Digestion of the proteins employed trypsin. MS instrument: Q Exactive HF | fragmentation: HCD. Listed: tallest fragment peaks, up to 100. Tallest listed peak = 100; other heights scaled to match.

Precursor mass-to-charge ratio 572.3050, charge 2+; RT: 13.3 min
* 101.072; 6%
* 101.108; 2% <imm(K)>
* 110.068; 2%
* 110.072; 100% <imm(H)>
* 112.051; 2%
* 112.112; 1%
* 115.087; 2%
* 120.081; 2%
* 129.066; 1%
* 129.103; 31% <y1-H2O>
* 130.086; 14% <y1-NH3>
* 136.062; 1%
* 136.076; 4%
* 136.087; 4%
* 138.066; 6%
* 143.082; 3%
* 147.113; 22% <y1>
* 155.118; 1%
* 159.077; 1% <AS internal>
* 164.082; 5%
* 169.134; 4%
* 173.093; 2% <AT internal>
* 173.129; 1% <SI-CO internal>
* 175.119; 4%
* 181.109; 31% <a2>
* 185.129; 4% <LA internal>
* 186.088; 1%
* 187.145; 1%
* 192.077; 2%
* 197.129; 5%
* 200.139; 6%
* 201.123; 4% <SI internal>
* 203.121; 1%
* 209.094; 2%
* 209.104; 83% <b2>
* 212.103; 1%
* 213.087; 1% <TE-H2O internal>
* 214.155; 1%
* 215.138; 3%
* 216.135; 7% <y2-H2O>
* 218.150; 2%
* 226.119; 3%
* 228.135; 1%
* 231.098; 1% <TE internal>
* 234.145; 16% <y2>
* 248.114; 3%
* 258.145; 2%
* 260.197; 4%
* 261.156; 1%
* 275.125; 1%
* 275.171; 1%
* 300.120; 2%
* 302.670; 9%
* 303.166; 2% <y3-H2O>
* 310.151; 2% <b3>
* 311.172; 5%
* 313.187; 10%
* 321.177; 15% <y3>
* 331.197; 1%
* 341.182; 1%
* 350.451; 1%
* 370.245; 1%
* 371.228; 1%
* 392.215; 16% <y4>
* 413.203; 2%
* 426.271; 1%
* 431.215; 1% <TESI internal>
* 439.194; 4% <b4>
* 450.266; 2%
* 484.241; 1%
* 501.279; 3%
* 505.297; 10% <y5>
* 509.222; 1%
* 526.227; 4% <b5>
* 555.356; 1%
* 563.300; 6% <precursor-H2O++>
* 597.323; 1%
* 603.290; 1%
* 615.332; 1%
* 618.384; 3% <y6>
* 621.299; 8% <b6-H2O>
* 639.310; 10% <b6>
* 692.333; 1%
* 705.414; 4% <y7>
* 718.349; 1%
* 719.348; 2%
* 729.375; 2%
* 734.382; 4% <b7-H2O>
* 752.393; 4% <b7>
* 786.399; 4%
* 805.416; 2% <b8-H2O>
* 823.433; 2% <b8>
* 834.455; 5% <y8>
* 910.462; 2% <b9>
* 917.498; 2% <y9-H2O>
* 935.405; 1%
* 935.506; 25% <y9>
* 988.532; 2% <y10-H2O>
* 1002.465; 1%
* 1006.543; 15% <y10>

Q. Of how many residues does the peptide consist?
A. 11 residues in total.

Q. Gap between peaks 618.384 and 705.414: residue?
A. The spacing of 87.030 matches serine (S), whose residue mass is 87.032.

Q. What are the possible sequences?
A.
1. HATESILASSK, 99%

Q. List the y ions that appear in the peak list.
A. y1, y2, y3, y4, y5, y6, y7, y8, y9 and y10.

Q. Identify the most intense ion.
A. m/z 110.072 corresponds to imm(H), i.e. the immonium ion of histidine.

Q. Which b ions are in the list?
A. b2, b3, b4, b5, b6, b7, b8 and b9.